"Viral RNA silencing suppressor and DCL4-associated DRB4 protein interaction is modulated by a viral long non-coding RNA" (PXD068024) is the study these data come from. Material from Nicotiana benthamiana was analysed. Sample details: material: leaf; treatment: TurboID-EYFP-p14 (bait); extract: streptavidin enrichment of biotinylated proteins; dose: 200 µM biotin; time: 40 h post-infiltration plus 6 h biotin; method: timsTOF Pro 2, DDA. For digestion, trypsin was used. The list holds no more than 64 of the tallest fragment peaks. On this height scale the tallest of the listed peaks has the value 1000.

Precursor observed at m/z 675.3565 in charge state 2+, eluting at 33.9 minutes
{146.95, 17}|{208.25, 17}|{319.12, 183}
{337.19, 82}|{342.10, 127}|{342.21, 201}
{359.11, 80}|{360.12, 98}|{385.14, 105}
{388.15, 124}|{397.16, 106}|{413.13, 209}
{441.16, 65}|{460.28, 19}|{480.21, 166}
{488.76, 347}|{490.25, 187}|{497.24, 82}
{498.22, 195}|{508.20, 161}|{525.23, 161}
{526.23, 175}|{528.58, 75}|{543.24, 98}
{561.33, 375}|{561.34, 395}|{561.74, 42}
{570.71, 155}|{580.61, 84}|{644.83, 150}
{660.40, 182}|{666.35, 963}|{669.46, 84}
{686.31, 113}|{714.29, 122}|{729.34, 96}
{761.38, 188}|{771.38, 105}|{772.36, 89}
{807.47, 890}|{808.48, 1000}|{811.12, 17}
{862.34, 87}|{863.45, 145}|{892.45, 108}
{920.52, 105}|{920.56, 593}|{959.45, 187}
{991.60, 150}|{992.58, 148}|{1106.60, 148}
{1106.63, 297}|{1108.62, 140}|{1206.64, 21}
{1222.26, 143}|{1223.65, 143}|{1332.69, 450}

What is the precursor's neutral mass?
By the relation M = (m/z − 1.00728) × 2, M is 1348.698 Da.

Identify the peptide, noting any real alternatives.
QDDALFVTTALR - 0.99

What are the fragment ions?
b3-NH3+	342.10
y3-NH3+	342.21
b3+	359.11
b4-NH3+	413.13
y4+	460.28
b5-H2O+	525.23
b5+	543.24
y5+	561.33
y6+	660.40
p-H2O++	666.35
b7-H2O+	771.38
b7-NH3+	772.36
y7+	807.47
y8+	920.56
y9+	991.60
y10+	1106.63

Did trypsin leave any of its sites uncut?
Zero missed sites.